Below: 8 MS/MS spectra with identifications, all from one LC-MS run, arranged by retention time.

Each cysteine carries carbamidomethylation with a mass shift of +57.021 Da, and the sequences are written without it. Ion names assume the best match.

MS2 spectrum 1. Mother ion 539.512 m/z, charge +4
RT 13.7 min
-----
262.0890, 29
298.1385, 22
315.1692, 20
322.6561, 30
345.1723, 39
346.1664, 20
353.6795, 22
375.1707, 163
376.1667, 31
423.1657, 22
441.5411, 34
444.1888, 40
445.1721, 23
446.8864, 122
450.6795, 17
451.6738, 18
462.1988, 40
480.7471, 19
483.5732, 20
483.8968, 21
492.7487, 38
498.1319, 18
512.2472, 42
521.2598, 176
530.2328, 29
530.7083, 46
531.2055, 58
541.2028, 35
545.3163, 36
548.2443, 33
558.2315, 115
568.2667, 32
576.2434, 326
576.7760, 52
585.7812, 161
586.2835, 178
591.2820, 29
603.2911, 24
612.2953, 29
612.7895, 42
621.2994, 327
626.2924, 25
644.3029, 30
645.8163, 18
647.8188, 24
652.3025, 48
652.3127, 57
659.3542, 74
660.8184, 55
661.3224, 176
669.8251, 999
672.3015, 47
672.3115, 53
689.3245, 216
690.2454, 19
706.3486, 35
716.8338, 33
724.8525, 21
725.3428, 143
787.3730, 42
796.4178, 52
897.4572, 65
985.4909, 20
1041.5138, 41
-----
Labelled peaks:
  545.3163 y4
  659.3542 y5
  796.4178 y6
  897.4572 y7
  492.7487 y8++
  1041.5138 y9
  521.2598 y9++
  585.7812 y10++
  621.2994 y11++
  669.8251 y12++
  446.8864 y12+++
  375.1707 b3
  462.1988 b4
  576.2434 b5
  689.3245 b6
  576.7760 y10-H2O++
  612.2953 y11-H2O++
  612.7895 y11-NH3++
  660.8184 y12-H2O++
  724.8525 y13-H2O++
  725.3428 y13-NH3++
  444.1888 b4-H2O
  445.1721 b4-NH3
  512.2472 b5-CH4SO
  558.2315 b5-H2O
  672.3015 b6-NH3
  548.2443 a5
  298.1385 internal PAE
  586.2835 y10++ isotope
Putative IDs:
- M[Oxidation]NLSNLQPAEGSTHNQNKR (confidence 99%)
Calculated monoisotopic mass: 2154.0236 Da
Explained intensity: 76%
Bonds covered: 13 of 18

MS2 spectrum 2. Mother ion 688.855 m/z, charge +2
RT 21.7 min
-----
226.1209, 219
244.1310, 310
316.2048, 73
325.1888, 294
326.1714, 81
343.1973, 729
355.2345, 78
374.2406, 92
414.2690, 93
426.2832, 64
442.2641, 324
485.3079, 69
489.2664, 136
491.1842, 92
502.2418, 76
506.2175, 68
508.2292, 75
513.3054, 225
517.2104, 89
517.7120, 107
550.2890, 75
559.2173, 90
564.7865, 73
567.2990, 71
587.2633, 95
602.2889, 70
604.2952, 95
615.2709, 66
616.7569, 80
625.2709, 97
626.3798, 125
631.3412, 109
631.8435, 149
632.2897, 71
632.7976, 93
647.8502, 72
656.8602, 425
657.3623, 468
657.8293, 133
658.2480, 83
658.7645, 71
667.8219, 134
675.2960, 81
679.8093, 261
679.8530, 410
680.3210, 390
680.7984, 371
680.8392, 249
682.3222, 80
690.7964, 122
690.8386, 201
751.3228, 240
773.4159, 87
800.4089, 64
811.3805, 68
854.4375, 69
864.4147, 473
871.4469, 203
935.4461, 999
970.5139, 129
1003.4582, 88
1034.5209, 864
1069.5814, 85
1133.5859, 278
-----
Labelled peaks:
  374.2406 y3
  489.2664 y4
  604.2952 y5
  751.3228 y6
  864.4147 y7
  935.4461 y8
  1034.5209 y9
  1133.5859 y10
  567.2990 y10++
  631.3412 y11++
  244.1310 b2
  343.1973 b3
  442.2641 b4
  513.3054 b5
  626.3798 b6
  773.4159 b7
  1003.4582 b9
  502.2418 b9++
  587.2633 y5-NH3
  800.4089 y7-CH4SO
  871.4469 y8-CH4SO
  970.5139 y9-CH4SO
  1069.5814 y10-CH4SO
  226.1209 b2-H2O
  325.1888 b3-H2O
  326.1714 b3-NH3
  414.2690 a4
  485.3079 a5
  656.8602 prec-CH4SO++
  679.8530 prec-H2O++
  491.1842 internal LM[Oxidation]DD
  631.8435 y11++ isotope
  657.3623 prec-CH4SO++ isotope
Putative IDs:
- DKVVALM[Oxidation]DDLNK (confidence 99%)
Calculated monoisotopic mass: 1375.7017 Da
Explained intensity: 69%
Bonds covered: 9 of 11

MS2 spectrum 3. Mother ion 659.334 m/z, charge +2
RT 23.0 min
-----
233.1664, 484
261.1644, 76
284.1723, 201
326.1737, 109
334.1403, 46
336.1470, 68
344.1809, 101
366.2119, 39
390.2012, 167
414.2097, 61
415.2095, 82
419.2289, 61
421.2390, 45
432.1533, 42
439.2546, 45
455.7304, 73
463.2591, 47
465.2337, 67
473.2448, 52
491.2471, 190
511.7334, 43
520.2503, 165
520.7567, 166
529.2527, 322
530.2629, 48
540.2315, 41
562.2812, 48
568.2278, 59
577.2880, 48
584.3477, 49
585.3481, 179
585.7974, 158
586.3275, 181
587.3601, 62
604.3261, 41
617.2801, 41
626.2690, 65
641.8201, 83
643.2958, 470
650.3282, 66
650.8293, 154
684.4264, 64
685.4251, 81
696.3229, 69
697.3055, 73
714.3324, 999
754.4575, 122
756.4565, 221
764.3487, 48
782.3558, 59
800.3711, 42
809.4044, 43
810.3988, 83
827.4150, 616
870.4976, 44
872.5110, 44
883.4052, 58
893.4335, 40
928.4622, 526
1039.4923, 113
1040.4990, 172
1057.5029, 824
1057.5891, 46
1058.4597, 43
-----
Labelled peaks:
  284.1723 y2
  415.2095 y3
  529.2527 y4
  643.2958 y5
  714.3324 y6
  827.4150 y7
  414.2097 y7++
  928.4622 y8
  1057.5029 y9
  585.7974 y10++
  390.2012 b3
  491.2471 b4
  604.3261 b5
  626.2690 y5-NH3
  697.3055 y6-NH3
  455.7304 y8-H2O++
  1039.4923 y9-H2O
  520.2503 y9-H2O++
  577.2880 y10-NH3++
  233.1664 a2
  650.3282 prec-H2O++
  344.1809 internal IET
  520.7567 y9-H2O++ isotope
Putative IDs:
- FIETLANNMHK (confidence 99%)
Calculated monoisotopic mass: 1316.6547 Da
Explained intensity: 67%
Bonds covered: 9 of 10
Protein match: Orotate phosphoribosyltransferase (BB050_00042, A0AAC9GGD3)

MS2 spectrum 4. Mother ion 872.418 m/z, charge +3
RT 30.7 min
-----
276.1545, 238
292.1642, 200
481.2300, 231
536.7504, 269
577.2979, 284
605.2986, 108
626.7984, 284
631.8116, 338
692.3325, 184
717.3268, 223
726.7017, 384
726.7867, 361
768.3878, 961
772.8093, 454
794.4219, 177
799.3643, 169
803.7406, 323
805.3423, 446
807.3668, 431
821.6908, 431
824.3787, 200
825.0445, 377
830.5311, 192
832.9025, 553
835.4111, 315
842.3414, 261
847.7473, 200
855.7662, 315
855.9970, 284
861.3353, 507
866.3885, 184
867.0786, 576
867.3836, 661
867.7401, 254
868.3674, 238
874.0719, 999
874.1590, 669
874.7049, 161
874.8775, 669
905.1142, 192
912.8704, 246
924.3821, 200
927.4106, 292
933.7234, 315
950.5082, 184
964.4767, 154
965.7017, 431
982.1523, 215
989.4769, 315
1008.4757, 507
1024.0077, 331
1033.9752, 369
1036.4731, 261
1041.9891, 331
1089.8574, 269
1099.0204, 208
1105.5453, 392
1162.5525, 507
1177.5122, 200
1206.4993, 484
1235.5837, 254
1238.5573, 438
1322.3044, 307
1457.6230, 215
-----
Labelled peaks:
  276.1545 y2
  577.2979 y9++
  768.3878 y13++
  832.9025 y14++
  1162.5525 y20++
  292.1642 b2
  605.2986 b5
  692.3325 b6
  1177.5122 b10
Putative IDs:
- KYQNASQMEPIGDLNKDLMYEK (confidence 90%)
Calculated monoisotopic mass: 2614.2407 Da
Explained intensity: 15%
Bonds covered: 8 of 21

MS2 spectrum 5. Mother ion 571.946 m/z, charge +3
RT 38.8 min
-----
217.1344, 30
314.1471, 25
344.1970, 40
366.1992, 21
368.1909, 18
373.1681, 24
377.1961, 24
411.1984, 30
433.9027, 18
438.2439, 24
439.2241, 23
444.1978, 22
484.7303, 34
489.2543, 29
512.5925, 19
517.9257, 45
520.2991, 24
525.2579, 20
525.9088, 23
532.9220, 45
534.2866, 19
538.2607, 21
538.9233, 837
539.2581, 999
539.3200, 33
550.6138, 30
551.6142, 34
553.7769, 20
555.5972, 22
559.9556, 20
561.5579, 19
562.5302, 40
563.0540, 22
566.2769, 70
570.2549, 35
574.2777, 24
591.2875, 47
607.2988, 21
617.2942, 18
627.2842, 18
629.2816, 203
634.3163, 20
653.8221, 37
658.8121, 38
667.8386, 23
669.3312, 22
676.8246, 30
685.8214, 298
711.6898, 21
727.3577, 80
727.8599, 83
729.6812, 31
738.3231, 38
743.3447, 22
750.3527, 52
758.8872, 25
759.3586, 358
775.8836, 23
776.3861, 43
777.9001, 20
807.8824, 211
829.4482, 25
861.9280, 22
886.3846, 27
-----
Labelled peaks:
  377.1961 y3
  591.2875 y5
  738.3231 y6
  629.2816 y10++
  685.8214 y11++
  759.3586 y12++
  807.8824 y13++
  538.9233 y13+++
  344.1970 b3
  829.4482 b7
  669.3312 b11++
  653.8221 y11-CH4SO++
  676.8246 y11-H2O++
  727.3577 y12-CH4SO++
  750.3527 y12-H2O++
  775.8836 y13-CH4SO++
  550.6138 prec-CH4SO+++
  566.2769 prec-NH3+++
  373.1681 internal DKE
  539.2581 y13+++ isotope
  727.8599 y12-CH4SO++ isotope
Putative IDs:
- VPFLDKEFM[Oxidation]DVAMR (confidence 99%)
Calculated monoisotopic mass: 1712.8266 Da
Explained intensity: 76%
Bonds covered: 8 of 13

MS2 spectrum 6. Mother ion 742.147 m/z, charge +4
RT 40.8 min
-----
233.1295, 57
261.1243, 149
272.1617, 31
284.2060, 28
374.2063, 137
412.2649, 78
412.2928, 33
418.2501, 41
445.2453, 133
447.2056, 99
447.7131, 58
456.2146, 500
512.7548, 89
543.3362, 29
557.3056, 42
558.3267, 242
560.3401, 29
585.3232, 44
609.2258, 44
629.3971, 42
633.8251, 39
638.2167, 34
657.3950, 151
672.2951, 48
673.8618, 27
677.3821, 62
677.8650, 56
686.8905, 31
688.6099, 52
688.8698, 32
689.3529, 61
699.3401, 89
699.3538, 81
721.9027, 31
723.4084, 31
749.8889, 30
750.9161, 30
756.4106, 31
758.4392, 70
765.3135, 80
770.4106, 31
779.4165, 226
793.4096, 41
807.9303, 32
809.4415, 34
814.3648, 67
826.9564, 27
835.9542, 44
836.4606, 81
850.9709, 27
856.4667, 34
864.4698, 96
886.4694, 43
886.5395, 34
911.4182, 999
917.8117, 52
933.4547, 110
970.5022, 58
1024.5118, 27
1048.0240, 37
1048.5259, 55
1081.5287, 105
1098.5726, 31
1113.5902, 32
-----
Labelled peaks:
  412.2649 y3
  699.3401 y6
  814.3648 y7
  911.4182 y8
  456.2146 y8++
  1024.5118 y9
  512.7548 y9++
  1081.5287 y10
  933.4547 y18++
  1048.0240 y20++
  793.4096 y23+++
  917.8117 y26+++
  688.6099 y26++++
  447.2056 y8-H2O++
  233.1295 internal PY-CO
  261.1243 internal PY
  374.2063 internal LPY
  445.2453 internal PYIA
  558.3267 internal PYIAL
  657.3950 internal PYIALV
  1048.5259 y20++ isotope
Putative IDs:
- TLPYIALVTKPGVTMADLGIPDDGDHKK (confidence 90%)
Calculated monoisotopic mass: 2964.5630 Da
Explained intensity: 62%
Bonds covered: 10 of 27

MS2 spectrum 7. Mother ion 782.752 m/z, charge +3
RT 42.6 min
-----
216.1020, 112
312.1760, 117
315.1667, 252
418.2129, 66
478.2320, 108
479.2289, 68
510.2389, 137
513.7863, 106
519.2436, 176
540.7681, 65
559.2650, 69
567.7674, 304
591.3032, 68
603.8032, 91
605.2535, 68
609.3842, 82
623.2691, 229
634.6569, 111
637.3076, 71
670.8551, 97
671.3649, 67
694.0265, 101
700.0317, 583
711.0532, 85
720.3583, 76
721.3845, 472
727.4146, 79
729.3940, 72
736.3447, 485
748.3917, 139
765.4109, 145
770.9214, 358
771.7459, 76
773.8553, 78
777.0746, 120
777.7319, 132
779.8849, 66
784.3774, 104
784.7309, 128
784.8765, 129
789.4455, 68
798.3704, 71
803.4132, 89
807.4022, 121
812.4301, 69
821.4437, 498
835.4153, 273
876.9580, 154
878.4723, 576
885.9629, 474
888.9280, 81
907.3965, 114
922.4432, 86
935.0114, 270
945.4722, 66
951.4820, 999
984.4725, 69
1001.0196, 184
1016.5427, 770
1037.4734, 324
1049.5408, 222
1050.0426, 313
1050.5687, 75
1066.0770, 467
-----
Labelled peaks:
  312.1760 y2
  609.3842 y5
  729.3940 y12++
  878.4723 y15++
  935.0114 y16++
  1016.5427 y17++
  1066.0770 y18++
  711.0532 y18+++
  216.1020 b2
  315.1667 b3
  478.2320 b4
  591.3032 b5
  777.0746 prec-NH3+++
Putative IDs:
- SQVYILNAFTKDDLEALLHR (confidence 90%)
Calculated monoisotopic mass: 2345.2379 Da
Explained intensity: 25%
Bonds covered: 7 of 19

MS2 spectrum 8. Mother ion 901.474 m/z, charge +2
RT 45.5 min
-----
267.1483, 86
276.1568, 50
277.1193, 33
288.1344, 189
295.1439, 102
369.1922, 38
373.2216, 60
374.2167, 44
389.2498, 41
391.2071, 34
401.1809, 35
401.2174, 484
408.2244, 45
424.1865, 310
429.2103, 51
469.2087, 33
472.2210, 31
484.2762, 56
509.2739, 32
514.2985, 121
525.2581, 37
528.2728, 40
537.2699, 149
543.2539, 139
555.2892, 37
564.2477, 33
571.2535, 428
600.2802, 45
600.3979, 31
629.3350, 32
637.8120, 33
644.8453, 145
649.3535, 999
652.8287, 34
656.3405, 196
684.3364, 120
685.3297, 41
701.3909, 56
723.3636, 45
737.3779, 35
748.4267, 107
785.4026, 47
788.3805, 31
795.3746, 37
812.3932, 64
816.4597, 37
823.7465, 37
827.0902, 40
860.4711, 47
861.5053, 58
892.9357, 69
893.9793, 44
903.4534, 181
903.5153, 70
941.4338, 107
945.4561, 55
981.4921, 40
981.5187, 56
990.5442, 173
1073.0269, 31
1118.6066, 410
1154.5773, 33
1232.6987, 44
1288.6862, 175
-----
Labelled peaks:
  276.1568 y2
  649.3535 y5
  748.4267 y6
  861.5053 y7
  990.5442 y8
  1118.6066 y10
  295.1439 b2
  424.1865 b3
  571.2535 b4
  684.3364 b5
  812.3932 b7
  941.4338 b8
  267.1483 a2
  656.3405 a5
  277.1193 internal FE
  537.2699 internal FEFI
Putative IDs:
- FFEFIGAELVPYIEK (confidence 99%)
Calculated monoisotopic mass: 1800.9338 Da
Explained intensity: 52%
Bonds covered: 9 of 14

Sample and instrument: The sample material stems from Flavobacterium sp. F52. Whole-cell proteomics of Flavobacterium strains grown on xyloglucan versus glucose as sole carbon source to identify the machinery for xyloglucan utilisation. Triplicate cultures were compared by label-free quantification, revealing an induced polysaccharide utilisation locus (XyGUL). Conditions of this sample: strain: DSM2064 (UW101); material: whole cells; medium: minimal A medium with xyloglucan. The digestion used trypsin. Measurements were performed with Orbitrap Fusion as the instrument.